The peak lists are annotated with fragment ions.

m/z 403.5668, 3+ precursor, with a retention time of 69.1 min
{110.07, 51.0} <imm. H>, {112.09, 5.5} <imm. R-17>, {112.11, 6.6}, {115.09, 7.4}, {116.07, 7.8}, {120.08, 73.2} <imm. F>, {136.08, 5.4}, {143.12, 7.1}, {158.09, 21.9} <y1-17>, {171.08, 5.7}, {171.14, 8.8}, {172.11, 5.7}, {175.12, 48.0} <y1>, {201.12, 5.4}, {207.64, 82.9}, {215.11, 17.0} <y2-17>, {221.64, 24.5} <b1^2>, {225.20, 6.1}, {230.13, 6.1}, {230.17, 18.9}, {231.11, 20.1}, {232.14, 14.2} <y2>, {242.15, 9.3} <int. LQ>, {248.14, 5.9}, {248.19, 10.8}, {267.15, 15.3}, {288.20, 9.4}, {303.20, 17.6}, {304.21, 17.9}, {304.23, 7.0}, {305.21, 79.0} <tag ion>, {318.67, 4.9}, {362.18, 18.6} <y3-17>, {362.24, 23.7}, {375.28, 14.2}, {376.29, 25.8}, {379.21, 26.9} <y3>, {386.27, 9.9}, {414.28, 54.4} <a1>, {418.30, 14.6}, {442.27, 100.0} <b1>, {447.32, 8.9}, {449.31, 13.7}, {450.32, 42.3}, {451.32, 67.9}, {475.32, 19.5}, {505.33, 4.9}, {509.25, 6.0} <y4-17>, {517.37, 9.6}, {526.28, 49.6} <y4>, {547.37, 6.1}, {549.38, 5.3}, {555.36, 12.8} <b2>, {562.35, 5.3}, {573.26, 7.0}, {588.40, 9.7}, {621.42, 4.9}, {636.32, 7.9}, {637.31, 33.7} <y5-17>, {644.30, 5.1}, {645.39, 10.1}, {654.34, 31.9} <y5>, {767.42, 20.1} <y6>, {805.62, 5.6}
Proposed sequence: (tmtpro)-HLQFFGR
Confidence: 0.99
Modifications: a TMTpro tag on the N-terminus
Calculated monoisotopic mass: 1207.6787 Da
Precursor mass error: -0.1 ppm
Share of listed intensity explained: 54%
Organism: Mus musculus
Order not fixed by the main ion series: none

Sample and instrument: The analysed material came from Mus musculus. The digestion used trypsin. Spectra from Orbitrap Fusion Lumos.